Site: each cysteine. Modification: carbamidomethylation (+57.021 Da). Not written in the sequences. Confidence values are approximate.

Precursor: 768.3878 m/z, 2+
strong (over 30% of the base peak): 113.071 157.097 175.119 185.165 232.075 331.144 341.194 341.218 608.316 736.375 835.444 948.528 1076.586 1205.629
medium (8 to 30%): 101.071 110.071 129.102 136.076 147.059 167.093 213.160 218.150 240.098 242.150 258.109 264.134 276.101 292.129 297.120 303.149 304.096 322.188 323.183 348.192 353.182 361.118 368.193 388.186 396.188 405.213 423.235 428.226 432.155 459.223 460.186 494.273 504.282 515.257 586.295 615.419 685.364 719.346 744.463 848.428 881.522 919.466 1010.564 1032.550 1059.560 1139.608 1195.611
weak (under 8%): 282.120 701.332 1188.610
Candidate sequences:
1. (carb)-VGMEQLVQNATFR: firm
PTMs: carbamylation on the N-terminus | Chemical formula: C65H106N20O21S | Theoretical neutral mass: 1534.7562 Da | Backbone bonds with an ion: 10 of 12 | Source protein: FH1/FH2 domain-containing protein 1 (FHOD1, Q9Y613) | Position in protein: 806-818 | Organism: Homo sapiens | Measured neutral mass: 1534.761 Da
Peak annotations: immonium Q 101.071 | y1 175.119 | a3 303.149 | y2 322.188 | b3 331.144 | int(QLV) 341.218 | y3 423.235 | b4 460.186 | y4 494.273 | y5 608.316 | b6 701.332 | y6-NH3 719.346 | y6 736.375 | y7 835.444 | y8 948.528 | y9-NH3 1059.560 | y9 1076.586 | y10-NH3 1188.610 | y10 1205.629

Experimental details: The sample was sourced from Homo sapiens. Conditions of this sample: clinical group: histologically normal; time: adult; material: platelets; extract: SDS-PAGE gel protein fractionation; method: gel fractionation, LTQ Orbitrap Velos; fraction: 35. The protease used was trypsin. Precursor fragmentation: HCD.